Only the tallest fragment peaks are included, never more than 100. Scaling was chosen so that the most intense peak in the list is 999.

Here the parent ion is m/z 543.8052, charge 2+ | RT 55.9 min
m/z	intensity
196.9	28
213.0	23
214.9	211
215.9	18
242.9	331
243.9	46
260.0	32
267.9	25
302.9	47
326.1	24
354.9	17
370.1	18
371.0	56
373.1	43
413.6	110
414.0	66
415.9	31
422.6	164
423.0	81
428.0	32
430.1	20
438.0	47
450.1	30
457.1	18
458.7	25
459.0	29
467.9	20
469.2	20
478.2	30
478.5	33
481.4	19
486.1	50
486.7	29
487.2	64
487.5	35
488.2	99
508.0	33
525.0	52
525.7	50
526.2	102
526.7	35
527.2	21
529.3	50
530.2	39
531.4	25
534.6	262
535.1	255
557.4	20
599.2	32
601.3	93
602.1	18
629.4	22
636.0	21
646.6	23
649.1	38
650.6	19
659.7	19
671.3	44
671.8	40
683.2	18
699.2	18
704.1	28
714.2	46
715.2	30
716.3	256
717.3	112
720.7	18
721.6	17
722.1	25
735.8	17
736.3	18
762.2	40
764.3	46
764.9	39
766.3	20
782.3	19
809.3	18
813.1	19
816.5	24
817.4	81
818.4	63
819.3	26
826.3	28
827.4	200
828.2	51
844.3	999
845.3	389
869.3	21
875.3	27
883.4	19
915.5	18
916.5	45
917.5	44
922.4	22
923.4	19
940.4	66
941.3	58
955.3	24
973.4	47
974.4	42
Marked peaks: 260.0 is y2 | 373.1 is y3 | 488.2 is y4 | 601.3 is y5 | 716.3 is y6 | 844.3 is y7 | 422.6 is y7^2 | 973.4 is y8 | 242.9 is b2 | 371.0 is b3 | 486.1 is b4 | 599.2 is b5 | 714.2 is b6 | 940.4 is b8 | 413.6 is y7-H2O^2 | 922.4 is b8-H2O | 827.4 is b7 or y7-NH3 | 534.6 is precursor-H2O^2 | 602.1 is y5 13C | 717.3 is y6 13C | 845.3 is y7 13C
Call: LEQDLDLIK - toss-up; LEQDIDLIK - toss-up
Mass alone cannot separate the I and L versions.
Measured neutral mass: 1085.596 Da

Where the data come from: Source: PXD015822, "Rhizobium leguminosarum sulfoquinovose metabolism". Sample from Rhizobium cf. leguminosarum. Sample details: material: whole cell lysate; treatment: sulfoquinovose. For digestion, trypsin was used. Instrument: LTQ Orbitrap Elite, CID. Fragments were measured at unit resolution, so match them within 0.5 m/z.